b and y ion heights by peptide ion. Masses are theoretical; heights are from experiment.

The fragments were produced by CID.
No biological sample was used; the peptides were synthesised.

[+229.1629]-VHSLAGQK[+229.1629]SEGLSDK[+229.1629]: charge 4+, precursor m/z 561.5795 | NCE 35
	233.6524;3 = b2 2+
	277.1684;9 = b3 2+
	289.6710;5 = y3 2+
	329.2386;2 = b1
	333.7104;17 = b4 2+
	346.2130;2 = y4 2+
	369.2290;24 = b5 2+
	374.7238;1 = y5 2+
	376.2757;25 = y1
	397.7397;10 = b6 2+
	427.2677;50 = b8 3+
	439.2451;1 = y6 2+
	456.2784;18 = b9 3+
	461.7690;14 = b7 2+
	466.2975;9 = b2
	482.7611;5 = y7 2+
	483.9486;5 = y9 3+
	491.3027;28 = y2
	499.2926;67 = b10 3+
	502.9558;3 = y10 3+
	518.2997;100 = b11 3+
	526.6348;12 = y11 3+
	553.3296;15 = b3
	555.9944;3 = b12 3+
	578.3347;61 = y3
	585.0051;19 = b13 3+
	593.3402;5 = y13 3+
	623.3475;13 = b14 3+
	640.3979;14 = b8 2+
	661.3900;16 = y8 2+
	666.4136;8 = b4
	683.9140;4 = b9 2+
	691.4188;8 = y4
	725.4193;9 = y9 2+
	737.4507;6 = b5
	748.4402;43 = y5
	753.9301;48 = y10 2+
	776.9460;18 = b11 2+
	789.4486;37 = y11 2+
	794.4722;3 = b6
	833.4880;18 = b12 2+
	845.9906;3 = y12 2+
	877.4828;3 = y6
	964.5148;6 = y7

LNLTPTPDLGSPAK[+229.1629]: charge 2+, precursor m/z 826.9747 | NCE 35
	341.2183;4 = b3
	376.2757;7 = y1
	442.2660;18 = b4
	447.3128;1 = y2
	507.2951;19 = y8 2+
	544.3656;26 = y3
	557.8189;2 = y9 2+
	606.3453;100 = y10 2+
	631.3976;9 = y4
	640.3665;8 = b6
	656.8691;36 = y11 2+
	688.4191;22 = y5
	713.4112;15 = y12 2+
	737.4192;2 = b7
	770.4326;2 = y13 2+
	801.5032;11 = y6
	852.4462;2 = b8
	916.5301;1 = y7
	965.5302;5 = b9
	1013.5829;38 = y8
	1022.5517;2 = b10
	1109.5837;6 = b11
	1114.6306;4 = y9
	1211.6833;89 = y10
	1277.6736;3 = b13
	1312.7310;4 = y11

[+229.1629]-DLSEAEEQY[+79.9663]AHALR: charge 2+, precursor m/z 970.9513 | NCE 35
	288.2030;2 = y2
	345.1971;18 = b1
	359.2401;5 = y3
	458.2812;10 = b2
	496.2990;6 = y4
	545.3132;11 = b3
	567.3362;6 = y5
	674.3558;22 = b4
	698.7983;1 = y11 2+
	742.3143;6 = y12 2+
	745.3929;14 = b5
	791.8348;8 = b11 2+
	798.8563;4 = y13 2+
	810.3658;8 = y6
	827.3534;8 = b12 2+
	874.4355;31 = b6
	883.8954;9 = b13 2+
	938.4244;100 = y7
	1003.4781;13 = b7
	1067.4670;4 = y8
	1131.5367;8 = b8
	1196.5095;3 = y9
	1267.5468;19 = y10
	1374.5664;4 = b9
	1396.5892;4 = y11
	1445.6035;8 = b10
	1483.6213;11 = y12
	1582.6624;5 = b11
	1596.7053;13 = y13
	1653.6995;4 = b12
	1766.7836;6 = b13

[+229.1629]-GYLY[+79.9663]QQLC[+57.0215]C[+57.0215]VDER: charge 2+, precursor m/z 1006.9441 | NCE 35
	287.1917;8 = b1
	304.1616;49 = y2
	419.1885;9 = y3
	450.2550;27 = b2
	476.2048;3 = y7 2+
	518.2569;5 = y4
	540.2341;4 = y8 2+
	563.3391;25 = b3
	604.2634;4 = y9 2+
	678.2875;24 = y5
	725.7782;4 = y10 2+
	782.3202;8 = y11 2+
	806.3687;24 = b4
	838.3182;40 = y6
	863.8519;6 = y12 2+
	934.4273;52 = b5
	951.4023;51 = y7
	1062.4858;43 = b6
	1079.4608;21 = y8
	1175.5699;51 = b7
	1207.5194;18 = y9
	1335.6006;20 = b8
	1450.5491;19 = y10
	1495.6312;7 = b9
	1563.6332;12 = y11
	1594.6997;15 = b10
	1709.7266;100 = b11
	1726.6964;11 = y12
	1838.7692;27 = b12

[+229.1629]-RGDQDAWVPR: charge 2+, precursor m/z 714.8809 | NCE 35
	272.1717;5 = y2
	371.2401;2 = y3
	386.2713;8 = b1
	401.2063;3 = b5 2+
	436.7248;2 = b6 2+
	529.7645;9 = b7 2+
	557.3195;5 = y4
	558.3197;32 = b3
	579.2987;9 = b8 2+
	627.8251;4 = b9 2+
	628.3566;100 = y5
	686.3783;4 = b4
	743.3835;2 = y6
	801.4053;75 = b5
	871.4421;29 = y7
	872.4424;12 = b6
	986.4690;1 = y8
	1043.4905;10 = y9
	1058.5217;5 = b7
	1157.5901;13 = b8
	1254.6428;3 = b9

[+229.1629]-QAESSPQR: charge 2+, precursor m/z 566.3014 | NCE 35
	175.1190;19 = y1
	244.1348;4 = y4 2+
	303.1775;4 = y2
	358.2288;51 = b1
	387.6907;7 = y7 2+
	400.2303;35 = y3
	429.2659;22 = b2
	487.2623;22 = y4
	574.2944;80 = y5
	645.3405;30 = b4
	703.3369;25 = y6
	732.3726;100 = b5
	774.3741;68 = y7
	829.4253;5 = b6
	957.4839;58 = b7

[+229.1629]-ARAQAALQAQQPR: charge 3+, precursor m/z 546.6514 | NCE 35
	175.1190;4 = y1
	200.6188;3 = y3 2+
	229.1579;6 = b2 2+
	264.6764;2 = b3 2+
	272.1717;18 = y2
	300.1666;2 = y5 2+
	301.2073;2 = b1
	328.7057;8 = b4 2+
	364.2242;10 = b5 2+
	400.2303;43 = y3
	420.7379;2 = y7 2+
	456.2849;29 = b7 2+
	457.3084;15 = b2
	520.3141;100 = b8 2+
	528.3455;27 = b3
	555.8327;19 = b9 2+
	599.3260;57 = y5
	619.8620;67 = b10 2+
	656.4041;2 = b4
	669.3735;9 = y12 2+
	683.8913;70 = b11 2+
	727.4412;53 = b5
	732.4177;6 = b12 2+
	798.4783;11 = b6
	840.4686;22 = y7
	911.5624;19 = b7
	982.5428;4 = y9
	1039.6210;3 = b8
	1110.6581;5 = b9
	1181.6385;2 = y11
	1238.7167;2 = b10

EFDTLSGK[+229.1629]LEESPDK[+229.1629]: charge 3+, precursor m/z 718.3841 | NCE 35
	294.6814;8 = y3 2+
	338.1974;3 = y4 2+
	376.2757;26 = y1
	392.1452;3 = b3
	491.3027;8 = y2
	493.1929;3 = b4
	554.2978;16 = b8 2+
	588.3555;100 = y3
	606.2770;13 = b5
	610.8398;21 = b9 2+
	675.3875;82 = y4
	693.3090;11 = b6
	702.4109;18 = y8 2+
	730.9217;39 = y9 2+
	739.8824;18 = b11 2+
	774.4377;100 = y10 2+
	783.3984;42 = b12 2+
	804.4301;34 = y5
	830.9797;8 = y11 2+
	831.9249;16 = b13 2+
	881.5035;5 = y12 2+
	889.4383;3 = b14 2+
	933.4727;21 = y6
	939.0170;8 = y13 2+
	1046.5568;8 = y7
	1107.5884;5 = b8

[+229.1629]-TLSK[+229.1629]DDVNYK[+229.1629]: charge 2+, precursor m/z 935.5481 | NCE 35
	331.2179;7 = b1
	376.2757;22 = y1
	444.3019;10 = b2
	502.3130;7 = b5 2+
	531.3340;3 = b3
	539.3391;19 = y2
	559.8265;9 = b6 2+
	609.3607;4 = b7 2+
	653.3820;9 = y3
	666.3822;4 = b8 2+
	670.3847;7 = y7 2+
	713.9008;11 = y8 2+
	747.9139;4 = b9 2+
	752.4504;100 = y4
	770.4427;7 = y9 2+
	867.4774;73 = y5
	888.5919;14 = b4
	982.5043;13 = y6
	1003.6188;73 = b5
	1118.6458;96 = b6
	1217.7142;11 = b7
	1331.7571;15 = b8
	1339.7622;5 = y7
	1426.7942;21 = y8
	1494.8204;21 = b9
	1539.8783;8 = y9

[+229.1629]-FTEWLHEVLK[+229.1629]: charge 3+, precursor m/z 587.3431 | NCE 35
	359.2390;2 = y4 2+
	376.2757;48 = y1
	377.2386;6 = b1
	427.7685;42 = y5 2+
	478.2863;1 = b2
	484.3105;2 = y6 2+
	489.3598;66 = y2
	522.2792;100 = b6 2+
	577.3502;11 = y7 2+
	607.3289;15 = b3
	636.3347;49 = b8 2+
	692.8768;21 = b9 2+
	717.4708;50 = y4
	793.4082;19 = b4
	854.5297;7 = y5
	906.4922;67 = b5

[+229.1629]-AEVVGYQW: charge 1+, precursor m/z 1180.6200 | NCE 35
	430.2499;30 = b2
	529.3184;54 = b3
	628.3867;62 = b4
	652.3090;1 = y5
	685.4082;62 = b5
	848.4716;84 = b6
	880.4199;1 = y7
	976.5301;100 = b7

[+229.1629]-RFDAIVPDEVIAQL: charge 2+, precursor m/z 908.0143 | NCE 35
	331.1976;1 = y3
	386.2713;2 = b1
	444.2816;2 = y4
	514.8082;2 = b7 2+
	533.3397;1 = b2
	572.3217;20 = b8 2+
	636.8429;25 = b9 2+
	648.3667;39 = b3
	672.3926;4 = y6
	686.3771;36 = b10 2+
	719.4038;10 = b4
	742.9192;32 = b11 2+
	778.4377;61 = b12 2+
	787.4196;20 = y7
	832.4879;32 = b5
	842.4670;100 = b13 2+
	884.4724;23 = y8
	931.5563;90 = b6
	983.5408;6 = y9
	1028.6090;1 = b7
	1143.6360;24 = b8
	1167.6620;4 = y11
	1272.6786;8 = b9
	1371.7469;14 = b10
	1484.8311;11 = b11
	1555.8682;11 = b12

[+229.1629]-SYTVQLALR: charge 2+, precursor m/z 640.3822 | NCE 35
	288.2030;5 = y2
	317.2022;25 = b1
	359.2401;7 = y3
	472.3242;12 = y4
	480.2656;22 = b2
	581.3132;36 = b3
	600.3828;21 = y5
	680.3817;37 = b4
	699.4512;22 = y6
	800.4988;36 = y7
	808.4402;100 = b5
	921.5243;48 = b6
	963.5622;52 = y8
	992.5614;85 = b7
	1105.6455;46 = b8